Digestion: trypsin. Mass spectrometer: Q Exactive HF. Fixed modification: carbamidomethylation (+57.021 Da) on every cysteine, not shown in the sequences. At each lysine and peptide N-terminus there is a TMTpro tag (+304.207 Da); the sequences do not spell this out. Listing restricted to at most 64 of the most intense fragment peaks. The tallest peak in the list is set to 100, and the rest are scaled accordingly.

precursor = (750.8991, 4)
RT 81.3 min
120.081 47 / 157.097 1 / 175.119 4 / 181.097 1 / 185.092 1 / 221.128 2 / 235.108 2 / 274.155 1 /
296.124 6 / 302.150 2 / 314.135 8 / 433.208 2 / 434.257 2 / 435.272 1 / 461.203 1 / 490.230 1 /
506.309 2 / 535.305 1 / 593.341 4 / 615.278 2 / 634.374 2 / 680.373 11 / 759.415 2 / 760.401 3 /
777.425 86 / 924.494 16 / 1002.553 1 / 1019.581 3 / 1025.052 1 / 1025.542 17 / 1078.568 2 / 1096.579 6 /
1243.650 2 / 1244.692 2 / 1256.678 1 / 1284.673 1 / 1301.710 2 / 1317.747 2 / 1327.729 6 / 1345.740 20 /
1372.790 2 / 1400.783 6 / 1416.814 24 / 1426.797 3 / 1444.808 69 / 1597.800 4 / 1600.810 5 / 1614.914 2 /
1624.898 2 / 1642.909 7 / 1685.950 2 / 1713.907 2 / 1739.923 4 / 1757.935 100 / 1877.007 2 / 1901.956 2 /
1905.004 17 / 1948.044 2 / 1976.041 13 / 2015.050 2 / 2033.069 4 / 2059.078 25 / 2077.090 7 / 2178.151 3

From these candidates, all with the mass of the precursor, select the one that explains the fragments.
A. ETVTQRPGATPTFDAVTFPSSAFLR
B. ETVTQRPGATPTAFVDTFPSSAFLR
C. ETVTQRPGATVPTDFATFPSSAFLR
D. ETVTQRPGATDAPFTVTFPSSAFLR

Pick C, ETVTQRPGATVPTDFATFPSSAFLR.

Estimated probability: 0.99
Explained peaks: 175.12: y1 +R | 435.27: y3 +FL | 506.31: y4 +A | 593.34: y5 +S | 680.37: y6 +S | 777.43: y7 +P | 924.49: y8 +F | 1025.54: y9 +T | 1096.58: y10 +A | 1243.65: y11 +F | 434.26: b1 +E | 535.31: b2 +T | 634.37: b3 +V | 1019.58: b6 +TQR | 1244.69: b9 +PGA | 1345.74: b10 +T | 1444.81: b11 +V | 1642.91: b13 +PT | 1757.94: b14 +D | 1905.00: b15 +F | 1976.04: b16 +A | 2077.09: b17 +T | 759.42: y7-18 | 760.40: y7-17 | 1078.57: y10-18 | 1002.55: b6-17 | 1327.73: b10-18 | 1426.80: b11-18 | 1624.90: b13-18 | 1739.92: b14-18 | 2059.08: b17-18 | 1317.75: a10 | 1416.81: a11 | 1614.91: a13 | 1877.01: a15 | 1948.04: a16 | 157.10: internal-PS-28 | 185.09: internal-PS | 296.12: internal-PTD-18 | 314.14: internal-PTD | 433.21: internal-TFPS | 461.20: internal-PTDF | 490.23: internal-PSSAF | 120.08: immonium F